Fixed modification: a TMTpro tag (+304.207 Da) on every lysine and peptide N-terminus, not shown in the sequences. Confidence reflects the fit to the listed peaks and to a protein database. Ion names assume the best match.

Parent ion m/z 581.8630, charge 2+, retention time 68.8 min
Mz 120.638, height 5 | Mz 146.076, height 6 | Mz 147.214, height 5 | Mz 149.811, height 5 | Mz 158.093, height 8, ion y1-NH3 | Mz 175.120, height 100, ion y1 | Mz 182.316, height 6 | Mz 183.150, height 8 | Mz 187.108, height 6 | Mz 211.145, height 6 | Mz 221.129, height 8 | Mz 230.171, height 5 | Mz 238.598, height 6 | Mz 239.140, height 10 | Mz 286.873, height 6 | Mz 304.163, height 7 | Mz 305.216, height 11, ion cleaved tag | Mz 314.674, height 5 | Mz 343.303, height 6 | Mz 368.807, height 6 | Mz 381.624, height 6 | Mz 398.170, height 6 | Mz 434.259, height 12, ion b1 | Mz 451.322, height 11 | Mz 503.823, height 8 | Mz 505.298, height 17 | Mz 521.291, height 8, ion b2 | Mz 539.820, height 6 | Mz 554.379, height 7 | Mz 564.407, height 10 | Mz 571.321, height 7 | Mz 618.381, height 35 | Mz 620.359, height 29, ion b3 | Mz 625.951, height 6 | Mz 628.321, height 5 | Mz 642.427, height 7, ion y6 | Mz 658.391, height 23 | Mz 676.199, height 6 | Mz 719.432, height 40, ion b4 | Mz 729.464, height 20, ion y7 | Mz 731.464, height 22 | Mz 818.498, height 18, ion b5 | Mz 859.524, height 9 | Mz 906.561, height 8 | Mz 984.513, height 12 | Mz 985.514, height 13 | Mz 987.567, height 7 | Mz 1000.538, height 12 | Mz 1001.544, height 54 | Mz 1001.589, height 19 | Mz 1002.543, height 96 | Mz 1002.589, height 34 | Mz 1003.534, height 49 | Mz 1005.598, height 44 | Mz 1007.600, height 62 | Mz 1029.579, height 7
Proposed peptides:
- ESVVVAVR [0.98]
Molecular formula: C45[13C]7H92N12[15N]2O15; Theoretical neutral mass: 1161.7042 Da; Mass error: +6.2 ppm; Intensity explained: 26%; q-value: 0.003

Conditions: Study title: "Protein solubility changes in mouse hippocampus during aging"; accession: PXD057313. The specimen is from Mus musculus. The sample: run type: fraction series; material: hippocampus; fraction: 34. Proteolysis was carried out with trypsin. Mass spectrometer Orbitrap Exploris 480, fragmentation HCD.